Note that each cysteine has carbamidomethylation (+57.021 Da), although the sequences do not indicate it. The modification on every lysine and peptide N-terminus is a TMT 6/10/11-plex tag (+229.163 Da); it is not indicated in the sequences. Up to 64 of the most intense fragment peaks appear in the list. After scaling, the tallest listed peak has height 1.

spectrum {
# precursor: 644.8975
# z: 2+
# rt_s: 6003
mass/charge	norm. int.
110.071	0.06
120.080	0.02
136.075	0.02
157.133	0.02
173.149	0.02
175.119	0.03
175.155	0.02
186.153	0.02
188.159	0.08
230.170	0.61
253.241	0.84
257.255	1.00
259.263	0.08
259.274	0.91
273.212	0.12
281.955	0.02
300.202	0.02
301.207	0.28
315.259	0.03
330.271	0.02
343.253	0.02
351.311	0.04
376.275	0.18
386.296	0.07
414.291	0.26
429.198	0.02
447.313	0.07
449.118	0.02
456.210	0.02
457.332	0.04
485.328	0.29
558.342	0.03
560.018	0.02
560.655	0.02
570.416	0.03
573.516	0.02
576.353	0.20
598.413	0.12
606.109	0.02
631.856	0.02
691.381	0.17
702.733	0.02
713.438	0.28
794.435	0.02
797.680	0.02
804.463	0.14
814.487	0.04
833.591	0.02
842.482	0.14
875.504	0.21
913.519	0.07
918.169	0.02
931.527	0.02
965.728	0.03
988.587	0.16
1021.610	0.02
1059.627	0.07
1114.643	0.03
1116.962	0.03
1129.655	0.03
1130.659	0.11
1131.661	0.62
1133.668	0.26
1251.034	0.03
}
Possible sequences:
  ALAIDEAK, probability 99%
Molecular formula: C52[13C]8H103N11[15N]2O17
Monoisotopic mass: 1287.7804 Da
Share of listed intensity explained: 43%
Bonds covered: 7 of 7
Fragment assignments: y1 at 376.28, y2 at 447.31, y3 at 576.35, y4 at 691.38, y5 at 804.46, y6 at 875.50, y7 at 988.59, b1 at 301.21, b2 at 414.29, b3 at 485.33, b4 at 598.41, b5 at 713.44, b6 at 842.48, b7 at 913.52, y3-18 at 558.34, a1 at 273.21, a2 at 386.30, a3 at 457.33, a4 at 570.42, a6 at 814.49, internal-AIDE at 429.20, tag ion at 230.17

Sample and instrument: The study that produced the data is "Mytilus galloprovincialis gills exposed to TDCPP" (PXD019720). Organism(s): Mytilus galloprovincialis. Digestion: trypsin. Instrument used: LTQ Orbitrap Elite.